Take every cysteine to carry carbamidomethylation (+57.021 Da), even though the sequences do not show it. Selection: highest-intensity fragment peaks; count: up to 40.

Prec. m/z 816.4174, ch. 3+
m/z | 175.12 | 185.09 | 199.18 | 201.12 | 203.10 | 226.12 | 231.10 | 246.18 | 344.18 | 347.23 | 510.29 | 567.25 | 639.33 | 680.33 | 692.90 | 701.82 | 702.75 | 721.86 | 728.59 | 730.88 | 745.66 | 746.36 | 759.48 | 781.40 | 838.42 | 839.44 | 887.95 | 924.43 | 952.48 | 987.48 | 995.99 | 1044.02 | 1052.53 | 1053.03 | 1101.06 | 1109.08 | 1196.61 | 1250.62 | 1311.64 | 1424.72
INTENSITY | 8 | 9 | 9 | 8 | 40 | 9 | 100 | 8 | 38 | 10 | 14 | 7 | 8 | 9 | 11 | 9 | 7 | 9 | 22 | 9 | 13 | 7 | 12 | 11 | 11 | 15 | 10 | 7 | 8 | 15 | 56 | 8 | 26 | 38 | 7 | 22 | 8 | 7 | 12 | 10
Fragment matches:
- 201.12: internal IS
- 203.10: a2
- 231.10: b2
- 246.18: y2
- 344.18: b3
- 347.23: y3
- 510.29: y4
- 639.33: y5
- 781.40: y13²⁺
- 838.42: y14²⁺
- 839.44: y7
- 887.95: y15²⁺
- 952.48: y16²⁺
- 987.48: y17-NH3²⁺
- 995.99: y17²⁺
- 1044.02: y18-NH3²⁺
- 1052.53: y18²⁺
- 1053.03: y18²⁺ isotope
- 1109.08: y19²⁺
- 1196.61: y10
- 1311.64: y11
- 1424.72: y12
Rank 1: TEIISEVNHLDNDKSIEYTVK
Confidence: confident
Lower-ranked matches: n/a
PTMs: none | Elemental formula: C106H171N27O39 | Precursor mass error: +3.1 ppm | Share of listed intensity explained: 74% | Cleavages seen: 15 of 20 | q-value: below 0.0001 | Taxon: Homo sapiens | Order taken from the database: T1-E2, N12-K14, S15-I16, V20-K21

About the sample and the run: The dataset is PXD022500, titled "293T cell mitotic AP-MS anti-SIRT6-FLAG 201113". In terms of species, the sample is from Homo sapiens. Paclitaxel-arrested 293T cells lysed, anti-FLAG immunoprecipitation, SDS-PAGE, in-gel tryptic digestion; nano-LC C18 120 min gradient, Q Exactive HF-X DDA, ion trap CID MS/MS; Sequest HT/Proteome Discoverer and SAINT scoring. Recorded for this sample: strain: HEK293T; material: cells; treatment: paclitaxel (mitotic arrest); time: mitosis; medium: DMEM with 10% fetal bovine serum; extract: anti-FLAG immunoprecipitation, in-gel digest. The peptides come from proteins digested with trypsin. The spectra were recorded with HCD fragmentation.